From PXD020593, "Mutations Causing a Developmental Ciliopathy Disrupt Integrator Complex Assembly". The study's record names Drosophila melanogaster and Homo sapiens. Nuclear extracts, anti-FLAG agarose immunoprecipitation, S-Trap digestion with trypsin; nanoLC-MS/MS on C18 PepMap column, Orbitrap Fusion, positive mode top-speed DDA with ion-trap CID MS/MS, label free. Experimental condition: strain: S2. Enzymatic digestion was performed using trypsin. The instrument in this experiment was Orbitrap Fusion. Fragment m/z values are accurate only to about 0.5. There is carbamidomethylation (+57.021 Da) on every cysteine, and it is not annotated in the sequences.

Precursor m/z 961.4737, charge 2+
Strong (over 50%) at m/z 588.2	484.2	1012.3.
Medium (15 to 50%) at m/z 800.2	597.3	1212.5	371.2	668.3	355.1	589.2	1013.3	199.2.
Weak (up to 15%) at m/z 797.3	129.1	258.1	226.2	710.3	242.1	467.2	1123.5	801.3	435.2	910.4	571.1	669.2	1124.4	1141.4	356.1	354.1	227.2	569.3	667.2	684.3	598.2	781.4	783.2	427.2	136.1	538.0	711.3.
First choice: IIQEILAEPDPDPKDND
Match probability: 0.99
Precursor error: +0.6 ppm
Intensity explained: 69%
Bond coverage: 8 of 16
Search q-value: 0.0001
Protein's organism: Drosophila melanogaster
Measured neutral mass: 1920.933 Da
Order not shown by the fragments: I1-Q3, P9-D10, P11-D12, P13-D17
Peaks accounted for:
588.2 y5
484.2 b4
1012.3 y9
800.2 y7
597.3 b5
1212.5 y11
355.1 b3
589.2 y5 M+1
1013.3 y9 M+1
199.2 a2
710.3 b6
467.2 b4-17
801.3 y7 M+1
910.4 b8
571.1 y5-17 or y10(2+)
1141.4 y10
569.3 a5
598.2 b5 M+1
781.4 b7
783.2 y7-17
711.3 b6 M+1